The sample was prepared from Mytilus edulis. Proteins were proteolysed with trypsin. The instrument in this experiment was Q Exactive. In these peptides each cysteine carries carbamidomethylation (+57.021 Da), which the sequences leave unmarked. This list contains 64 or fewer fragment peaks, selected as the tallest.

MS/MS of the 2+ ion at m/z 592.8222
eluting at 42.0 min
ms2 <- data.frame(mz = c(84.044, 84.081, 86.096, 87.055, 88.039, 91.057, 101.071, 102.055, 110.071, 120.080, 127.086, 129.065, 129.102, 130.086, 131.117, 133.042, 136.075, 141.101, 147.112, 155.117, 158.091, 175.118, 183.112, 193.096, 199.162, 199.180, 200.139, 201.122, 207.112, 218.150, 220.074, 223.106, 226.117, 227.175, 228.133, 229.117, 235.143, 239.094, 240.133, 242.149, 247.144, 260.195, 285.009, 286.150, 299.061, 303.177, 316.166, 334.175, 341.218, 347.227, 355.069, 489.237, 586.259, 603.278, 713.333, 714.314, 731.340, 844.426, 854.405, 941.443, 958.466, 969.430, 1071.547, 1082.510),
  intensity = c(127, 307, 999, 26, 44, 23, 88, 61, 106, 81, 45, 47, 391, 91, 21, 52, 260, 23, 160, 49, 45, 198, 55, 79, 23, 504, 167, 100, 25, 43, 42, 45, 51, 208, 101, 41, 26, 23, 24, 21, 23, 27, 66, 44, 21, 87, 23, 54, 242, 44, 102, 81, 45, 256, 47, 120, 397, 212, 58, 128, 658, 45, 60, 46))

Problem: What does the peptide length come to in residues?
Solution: It contains 10 residues.

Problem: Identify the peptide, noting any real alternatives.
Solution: IINIQNGEQR
Confidence: secure

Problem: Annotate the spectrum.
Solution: 84.044 [immonium E-H2O] | 86.096 [immonium L/I] | 87.055 [immonium N] | 101.071 [immonium Q] | 102.055 [immonium E] | 158.091 [y1-NH3] | 175.118 [y1] | 199.180 [a2] | 200.139 [int(IN-CO)] | 227.175 [b2] | 228.133 [int(IN)] | 242.149 [int(IQ)] | 286.150 [y2-NH3] | 303.177 [y2] | 341.218 [b3] | 489.237 [y4] | 586.259 [y5-NH3] | 603.278 [y5] | 713.333 [y6-H2O] | 714.314 [y6-NH3] | 731.340 [y6] | 844.426 [y7] | 941.443 [y8-NH3] | 958.466 [y8] | 1071.547 [y9]

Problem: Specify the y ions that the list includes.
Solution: y1, y2, y4, y5, y6, y7, y8 and y9.

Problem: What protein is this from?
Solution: GDAP1 (MEDL_21237, A0A8S3RJJ6), residues 35 to 44.